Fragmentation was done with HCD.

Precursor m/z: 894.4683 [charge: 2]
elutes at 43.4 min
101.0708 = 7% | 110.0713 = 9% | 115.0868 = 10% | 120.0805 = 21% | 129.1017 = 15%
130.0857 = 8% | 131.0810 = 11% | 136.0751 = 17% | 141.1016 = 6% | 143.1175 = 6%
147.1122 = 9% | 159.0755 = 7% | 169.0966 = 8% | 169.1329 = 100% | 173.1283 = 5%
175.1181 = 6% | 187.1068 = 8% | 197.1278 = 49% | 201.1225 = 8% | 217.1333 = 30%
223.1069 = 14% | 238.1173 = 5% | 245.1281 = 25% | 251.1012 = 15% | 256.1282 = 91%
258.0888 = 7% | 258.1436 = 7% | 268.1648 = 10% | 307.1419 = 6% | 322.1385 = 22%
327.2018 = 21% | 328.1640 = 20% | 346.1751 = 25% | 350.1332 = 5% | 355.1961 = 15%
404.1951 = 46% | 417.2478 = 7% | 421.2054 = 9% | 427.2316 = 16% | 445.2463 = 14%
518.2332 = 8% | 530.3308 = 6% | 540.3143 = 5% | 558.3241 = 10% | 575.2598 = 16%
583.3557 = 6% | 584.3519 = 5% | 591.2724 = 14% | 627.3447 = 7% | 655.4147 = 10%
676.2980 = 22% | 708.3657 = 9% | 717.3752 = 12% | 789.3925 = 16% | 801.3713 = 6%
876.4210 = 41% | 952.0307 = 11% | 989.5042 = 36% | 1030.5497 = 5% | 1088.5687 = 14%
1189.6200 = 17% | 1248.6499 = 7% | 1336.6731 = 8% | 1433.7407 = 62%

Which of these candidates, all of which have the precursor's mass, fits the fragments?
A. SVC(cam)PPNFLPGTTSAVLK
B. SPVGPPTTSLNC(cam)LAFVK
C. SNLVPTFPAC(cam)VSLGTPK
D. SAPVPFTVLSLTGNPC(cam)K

D - SAPVPFTVLSLTGNPC(cam)K. Matched b and y ions per candidate: 2 for A, 1 for B, 1 for C and 15 for D.

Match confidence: near certain
Annotation: 120.0805 = immonium F, 129.1017 = y1-H2O, 130.0857 = y1-NH3, 131.0810 = a2, 141.1016 = internal-AP-CO, 147.1122 = y1, 159.0755 = b2, 169.0966 = internal-AP, 169.1329 = internal-PV-CO, 173.1283 = internal-TV-CO, 197.1278 = internal-PV, 201.1225 = internal-TV, 217.1333 = internal-PF-CO, 238.1173 = b3-H2O, 245.1281 = internal-PF, 256.1282 = b3, 258.0888 = internal-PC(cam), 268.1648 = internal-APV, 307.1419 = y2, 327.2018 = a4, 328.1640 = internal-PFT-H2O, 346.1751 = internal-PFT, 355.1961 = b4, 404.1951 = y3, 445.2463 = internal-VPFT, 518.2332 = y4, 558.3241 = internal-PFTVL, 575.2598 = y5, 708.3657 = y13-H2O^2+, 717.3752 = y13^2+, 789.3925 = y7, 876.4210 = y8, 989.5042 = y9, 1088.5687 = y10, 1189.6200 = y11, 1433.7407 = y13